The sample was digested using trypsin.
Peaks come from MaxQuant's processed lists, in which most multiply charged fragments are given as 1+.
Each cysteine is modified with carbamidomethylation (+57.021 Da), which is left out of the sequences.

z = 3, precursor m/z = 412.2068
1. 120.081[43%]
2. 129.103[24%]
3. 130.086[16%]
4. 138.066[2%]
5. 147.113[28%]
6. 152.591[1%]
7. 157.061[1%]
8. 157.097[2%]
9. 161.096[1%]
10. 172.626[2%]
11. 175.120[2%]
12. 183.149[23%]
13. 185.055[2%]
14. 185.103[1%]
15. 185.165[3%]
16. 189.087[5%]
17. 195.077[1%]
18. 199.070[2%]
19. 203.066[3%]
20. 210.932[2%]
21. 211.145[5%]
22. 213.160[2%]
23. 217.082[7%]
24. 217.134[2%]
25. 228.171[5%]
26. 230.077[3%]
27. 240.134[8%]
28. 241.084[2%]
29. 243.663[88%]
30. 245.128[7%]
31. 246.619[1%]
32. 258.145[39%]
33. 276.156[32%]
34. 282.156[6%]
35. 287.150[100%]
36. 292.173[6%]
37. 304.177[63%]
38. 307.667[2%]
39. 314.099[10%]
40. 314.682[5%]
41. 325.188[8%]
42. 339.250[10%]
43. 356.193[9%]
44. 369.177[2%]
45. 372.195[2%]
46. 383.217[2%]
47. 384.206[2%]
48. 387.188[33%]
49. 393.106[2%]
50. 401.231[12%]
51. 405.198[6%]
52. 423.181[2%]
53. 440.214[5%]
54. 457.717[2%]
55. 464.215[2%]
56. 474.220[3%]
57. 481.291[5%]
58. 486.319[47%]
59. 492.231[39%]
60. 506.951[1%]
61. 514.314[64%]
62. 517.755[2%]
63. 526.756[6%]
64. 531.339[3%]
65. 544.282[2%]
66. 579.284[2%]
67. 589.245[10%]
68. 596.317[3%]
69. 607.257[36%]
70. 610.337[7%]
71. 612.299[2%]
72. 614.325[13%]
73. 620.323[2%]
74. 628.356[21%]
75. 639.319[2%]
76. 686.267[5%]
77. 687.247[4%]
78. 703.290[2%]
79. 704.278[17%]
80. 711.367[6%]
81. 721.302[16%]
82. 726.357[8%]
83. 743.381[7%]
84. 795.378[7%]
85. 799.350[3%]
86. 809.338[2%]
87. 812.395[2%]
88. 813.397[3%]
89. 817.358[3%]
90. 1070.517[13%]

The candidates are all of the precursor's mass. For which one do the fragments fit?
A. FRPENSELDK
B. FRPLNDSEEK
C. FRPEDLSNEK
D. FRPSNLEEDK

Candidate B.

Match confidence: 99%
Ions assigned:
m/z 287.150: b2-NH3
m/z 514.314: b4
m/z 304.177: b2
m/z 486.319: a4
m/z 120.081: imm. F
m/z 258.145: y2-H2O
m/z 492.231: y4
m/z 607.257: y5
m/z 387.188: y3-H2O
m/z 276.156: y2
m/z 147.113: y1
m/z 129.103: y1-H2O
m/z 183.149: int PL-CO
m/z 628.356: b5
m/z 704.278: y6-NH3
m/z 721.302: y6
m/z 130.086: y1-NH3
m/z 1070.517: y9-NH3
m/z 401.231: b3
m/z 589.245: y5-H2O
m/z 726.357: b6-NH3
m/z 325.188: int PLN
m/z 743.381: b6
m/z 217.082: int SE
m/z 405.198: y3
m/z 481.291: int RPLN
m/z 440.214: int PLND
m/z 211.145: int PL
m/z 314.682: b5++
m/z 189.087: int SE-CO
m/z 817.358: y7-NH3
m/z 474.220: y4-H2O
m/z 230.077: int ND
m/z 813.397: b7-NH3
m/z 203.066: int DS
m/z 383.217: b3-H2O
m/z 185.055: int DS-H2O
m/z 384.206: b3-NH3
m/z 372.195: b6++
m/z 703.290: y6-H2O
m/z 199.070: int SE-H2O
m/z 246.619: y4++
m/z 152.591: b2++